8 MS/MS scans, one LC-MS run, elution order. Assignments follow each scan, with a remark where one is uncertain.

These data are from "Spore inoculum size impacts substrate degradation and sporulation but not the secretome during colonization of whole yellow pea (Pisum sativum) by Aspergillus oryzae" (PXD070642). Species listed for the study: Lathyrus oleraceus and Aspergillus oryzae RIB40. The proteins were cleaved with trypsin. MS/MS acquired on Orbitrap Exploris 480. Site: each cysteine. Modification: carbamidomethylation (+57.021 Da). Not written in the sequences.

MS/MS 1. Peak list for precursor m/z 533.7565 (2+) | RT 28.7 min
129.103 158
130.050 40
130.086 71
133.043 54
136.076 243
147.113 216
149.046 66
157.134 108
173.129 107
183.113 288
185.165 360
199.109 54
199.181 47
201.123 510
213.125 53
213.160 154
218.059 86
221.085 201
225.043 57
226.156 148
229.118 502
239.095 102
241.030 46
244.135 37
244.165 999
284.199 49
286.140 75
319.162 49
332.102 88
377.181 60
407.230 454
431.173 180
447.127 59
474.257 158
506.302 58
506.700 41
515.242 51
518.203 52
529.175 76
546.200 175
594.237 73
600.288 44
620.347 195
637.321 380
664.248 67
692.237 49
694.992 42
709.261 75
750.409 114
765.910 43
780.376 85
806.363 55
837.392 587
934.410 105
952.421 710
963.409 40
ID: LDGCNVYPK picked at isotope +1 99%
Calculated mass: 1064.4961 Da
Matched intensity: 63%
Species: Aspergillus oryzae
Neutral mass: 1065.498 Da (M+1 peak)
Assigned peaks:
ion	m/z
y1	147.11
y2	244.17
y3	407.23
y4	506.30
y5	620.35
y6	780.38
y7	837.39
y8	952.42
b2	229.12
b3	286.14
y1-H2O	129.10
y1-NH3	130.09
y2-H2O	226.16
y8-H2O	934.41
a2	201.12
GC internal	218.06
GCN internal	332.10
NVY internal	377.18
GCNV internal	431.17
DGCN internal	447.13
C(cam) immonium	133.04
Y immonium	136.08

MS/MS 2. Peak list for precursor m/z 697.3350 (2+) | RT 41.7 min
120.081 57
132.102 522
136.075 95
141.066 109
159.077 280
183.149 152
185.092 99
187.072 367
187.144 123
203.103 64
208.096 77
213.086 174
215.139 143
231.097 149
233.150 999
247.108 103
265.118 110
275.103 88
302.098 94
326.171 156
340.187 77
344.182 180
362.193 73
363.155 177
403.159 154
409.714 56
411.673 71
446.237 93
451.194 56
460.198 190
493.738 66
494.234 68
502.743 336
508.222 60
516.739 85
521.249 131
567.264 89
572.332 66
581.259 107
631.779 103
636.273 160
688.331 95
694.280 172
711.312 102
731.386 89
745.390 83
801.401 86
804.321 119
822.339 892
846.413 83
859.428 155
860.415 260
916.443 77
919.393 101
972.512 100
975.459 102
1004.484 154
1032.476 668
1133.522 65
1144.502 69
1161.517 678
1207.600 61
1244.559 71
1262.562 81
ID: EYQLNDALNQGK picked at isotope +1 50% / EYQLN[+0.9840]DALNQGK 10% / EYQ[+0.9840]LNDALNQGK 5%
Neutral mass: 1392.655 Da (M+1 peak)
Assigned peaks, assuming the first:
ion	m/z
y4	446.24
y7	745.39
y8	859.43
y9	972.51
b2-H2O	275.10
b3-H2O	403.16
a2	265.12
p-NH3++	688.33
Y immonium	136.08

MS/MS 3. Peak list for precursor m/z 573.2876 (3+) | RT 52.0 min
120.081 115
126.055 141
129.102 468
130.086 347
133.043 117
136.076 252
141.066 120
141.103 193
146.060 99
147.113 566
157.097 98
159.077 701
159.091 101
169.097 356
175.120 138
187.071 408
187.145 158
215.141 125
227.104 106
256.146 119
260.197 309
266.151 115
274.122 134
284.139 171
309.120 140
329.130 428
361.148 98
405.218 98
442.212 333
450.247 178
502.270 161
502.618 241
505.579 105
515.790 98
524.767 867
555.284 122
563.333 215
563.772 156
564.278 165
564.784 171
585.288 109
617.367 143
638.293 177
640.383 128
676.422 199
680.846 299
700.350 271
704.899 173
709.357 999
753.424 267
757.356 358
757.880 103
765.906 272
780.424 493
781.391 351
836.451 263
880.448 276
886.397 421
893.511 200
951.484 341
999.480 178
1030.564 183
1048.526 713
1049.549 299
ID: DALGSQDHLYTVIER picked at isotope +1 99%
Calculated mass: 1715.8479 Da
Matched intensity: 28%
Species: Aspergillus oryzae
Neutral mass: 1716.841 Da (M+1 peak)
Assigned peaks:
ion	m/z
y1	175.12
y5	617.37
y6	780.42
y7	893.51
y8	1030.56
y8++	515.79
y11++	680.85
y12++	709.36
y13++	765.91
b2	187.07
y9-NH3++	564.78
y12-H2O++	700.35
a2	159.08
Y immonium	136.08

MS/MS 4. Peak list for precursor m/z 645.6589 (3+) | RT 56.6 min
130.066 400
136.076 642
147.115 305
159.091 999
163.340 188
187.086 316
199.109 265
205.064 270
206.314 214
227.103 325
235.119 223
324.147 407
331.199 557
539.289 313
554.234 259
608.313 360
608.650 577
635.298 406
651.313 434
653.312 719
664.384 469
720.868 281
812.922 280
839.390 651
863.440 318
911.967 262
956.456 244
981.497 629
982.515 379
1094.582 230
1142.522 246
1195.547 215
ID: HWETVWLSETPHVPSK picked at isotope +2 99%
Calculated mass: 1931.9530 Da
Matched intensity: 52%
Species: Aspergillus oryzae
Neutral mass: 1933.955 Da (M+2 peak)
Assigned peaks:
ion	m/z
y1	147.12
y3	331.20
y6	664.38
y9	981.50
y10	1094.58
b2	324.15
b4	554.23
b5	653.31
b6	839.39
b10++	635.30
y10-NH3++	539.29
TP internal	199.11
PH internal	235.12
W immonium	159.09

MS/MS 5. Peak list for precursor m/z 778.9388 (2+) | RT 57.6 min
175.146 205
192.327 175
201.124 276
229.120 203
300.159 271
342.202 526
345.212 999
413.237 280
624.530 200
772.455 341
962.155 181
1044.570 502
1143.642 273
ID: IDIAVNSAGISGIPTK picked at isotope +1 90%
Calculated mass: 1554.8617 Da
Matched intensity: 77%
Species: Aspergillus oryzae
Neutral mass: 1555.863 Da (M+1 peak)
Assigned peaks:
ion	m/z
y3	345.21
y8	772.46
y11	1044.57
y12	1143.64
b2	229.12
b3	342.20
b4	413.24
a2	201.12

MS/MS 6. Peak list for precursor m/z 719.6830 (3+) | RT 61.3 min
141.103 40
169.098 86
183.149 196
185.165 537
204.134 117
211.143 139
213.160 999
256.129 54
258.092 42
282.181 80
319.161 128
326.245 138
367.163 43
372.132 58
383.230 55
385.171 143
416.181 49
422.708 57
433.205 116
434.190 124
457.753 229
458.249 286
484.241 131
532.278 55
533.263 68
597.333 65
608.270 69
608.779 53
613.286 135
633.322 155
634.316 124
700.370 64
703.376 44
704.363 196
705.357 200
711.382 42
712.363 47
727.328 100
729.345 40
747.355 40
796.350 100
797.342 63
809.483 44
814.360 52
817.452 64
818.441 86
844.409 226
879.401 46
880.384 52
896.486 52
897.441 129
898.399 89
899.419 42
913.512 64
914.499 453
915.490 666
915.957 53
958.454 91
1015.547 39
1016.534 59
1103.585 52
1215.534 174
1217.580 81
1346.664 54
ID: LVIDGMALQPCNPNCVQAR picked at isotope +1 85%
Calculated mass: 2155.0336 Da
Matched intensity: 30%
Species: Aspergillus oryzae
Neutral mass: 2156.027 Da (M+1 peak)
Assigned peaks:
ion	m/z
y6	747.36
y7	844.41
y7++	422.71
y8	958.45
y10	1215.53
y10++	608.27
b2	213.16
b3	326.25
b7	700.37
a2	185.17
PCN internal	372.13

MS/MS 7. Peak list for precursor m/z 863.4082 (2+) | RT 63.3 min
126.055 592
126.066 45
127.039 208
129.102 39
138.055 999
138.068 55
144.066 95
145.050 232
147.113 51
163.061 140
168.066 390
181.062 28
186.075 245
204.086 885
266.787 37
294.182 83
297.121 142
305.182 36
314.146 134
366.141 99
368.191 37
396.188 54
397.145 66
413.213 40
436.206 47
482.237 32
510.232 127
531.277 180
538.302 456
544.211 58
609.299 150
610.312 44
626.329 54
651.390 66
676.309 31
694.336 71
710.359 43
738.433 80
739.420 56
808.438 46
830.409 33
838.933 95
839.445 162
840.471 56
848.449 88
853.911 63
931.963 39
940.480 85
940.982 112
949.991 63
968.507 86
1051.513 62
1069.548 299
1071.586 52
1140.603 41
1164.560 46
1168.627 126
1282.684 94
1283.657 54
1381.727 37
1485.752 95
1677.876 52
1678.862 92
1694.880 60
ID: QNGGGFLDEIYPESAK picked at isotope +1 35% / QN[+0.9840]GGGFLDEIYPESAK 20%
Neutral mass: 1724.802 Da (M+1 peak)
Assigned peaks, assuming the first:
ion	m/z
y1	147.11
y3	305.18
y5	531.28
y6	694.34
y9	1051.51
y10	1164.56
y1-H2O	129.10
b5-NH3	397.15
b6-NH3	544.21
p-H2O++	853.91

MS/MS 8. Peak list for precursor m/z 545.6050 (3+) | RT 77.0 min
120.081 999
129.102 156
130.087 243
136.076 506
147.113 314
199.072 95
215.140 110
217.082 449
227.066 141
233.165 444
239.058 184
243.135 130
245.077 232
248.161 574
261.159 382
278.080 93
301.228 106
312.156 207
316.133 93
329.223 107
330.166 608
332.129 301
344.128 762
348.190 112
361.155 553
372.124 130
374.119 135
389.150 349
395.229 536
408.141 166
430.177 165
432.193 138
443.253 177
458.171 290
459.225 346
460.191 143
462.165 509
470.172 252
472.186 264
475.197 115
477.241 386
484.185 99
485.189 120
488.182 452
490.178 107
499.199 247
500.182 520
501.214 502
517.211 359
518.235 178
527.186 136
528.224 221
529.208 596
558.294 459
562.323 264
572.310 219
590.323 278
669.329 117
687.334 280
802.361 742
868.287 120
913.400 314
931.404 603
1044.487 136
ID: FLSELLEDEYFTK picked at isotope +1 99%
Calculated mass: 1632.7923 Da
Matched intensity: 55%
Species: Aspergillus oryzae
Neutral mass: 1633.793 Da (M+1 peak)
Assigned peaks:
ion	m/z
y1	147.11
y2	248.16
y3	395.23
y4	558.29
y5	687.33
y6	802.36
y7	931.40
y8	1044.49
b2	261.16
b3	348.19
b5	590.32
y1-H2O	129.10
y1-NH3	130.09
y5-H2O	669.33
y7-H2O	913.40
b4-H2O	459.23
b5-H2O	572.31
a2	233.17
a5	562.32
SE-H2O internal	199.07
EL-CO internal	215.14
SE internal	217.08
ED-H2O internal	227.07
EL internal	243.14
ED internal	245.08
LSE-H2O internal	312.16
LSE internal	330.17
EDE internal	374.12
DEY internal	408.14
LSEL internal	443.25
F immonium	120.08
Y immonium	136.08